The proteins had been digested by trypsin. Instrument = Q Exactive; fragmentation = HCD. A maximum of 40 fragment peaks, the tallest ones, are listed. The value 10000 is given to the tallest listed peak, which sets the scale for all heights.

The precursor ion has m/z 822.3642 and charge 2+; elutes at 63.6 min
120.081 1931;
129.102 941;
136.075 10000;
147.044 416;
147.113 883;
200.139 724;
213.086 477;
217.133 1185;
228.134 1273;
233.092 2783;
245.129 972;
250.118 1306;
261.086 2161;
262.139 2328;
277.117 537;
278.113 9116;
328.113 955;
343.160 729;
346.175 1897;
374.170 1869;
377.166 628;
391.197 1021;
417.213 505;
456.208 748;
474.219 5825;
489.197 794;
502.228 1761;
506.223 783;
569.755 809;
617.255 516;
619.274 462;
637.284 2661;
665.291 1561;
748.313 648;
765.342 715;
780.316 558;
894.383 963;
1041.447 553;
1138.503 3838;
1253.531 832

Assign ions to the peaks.
* 120.081 = imm. F
* 129.102 = y1-H2O+
* 136.075 = imm. Y
* 147.113 = y1+
* 200.139 = internal-NL-CO
* 213.086 = internal-DP
* 217.133 = internal-PF-CO
* 228.134 = internal-NL
* 245.129 = internal-PF
* 250.118 = a2+
* 261.086 = b2-NH3+
* 262.139 = y2+
* 277.117 = internal-FE
* 278.113 = b2+
* 328.113 = internal-PDD
* 343.160 = internal-NLD
* 374.170 = b3-NH3+
* 377.166 = y3+
* 391.197 = b3+
* 456.208 = y4-H2O+
* 474.219 = y4+
* 489.197 = b4-NH3+
* 502.228 = internal-PFEQ
* 506.223 = b4+
* 569.755 = y9++
* 619.274 = y5-H2O+
* 637.284 = y5+
* 665.291 = internal-PFEQY
* 748.313 = y6-NH3+
* 765.342 = y6+
* 894.383 = y7+
* 1041.447 = y8+
* 1138.503 = y9+
* 1253.531 = y10+

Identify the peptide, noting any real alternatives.
YNLDPFEQYPDDK
Conf.: 99%

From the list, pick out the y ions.
y1, y2, y3, y4, y5, y6, y7, y8, y9 and y10.

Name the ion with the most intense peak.
The signal at m/z 136.075 corresponds to imm. Y, namely the immonium ion of tyrosine.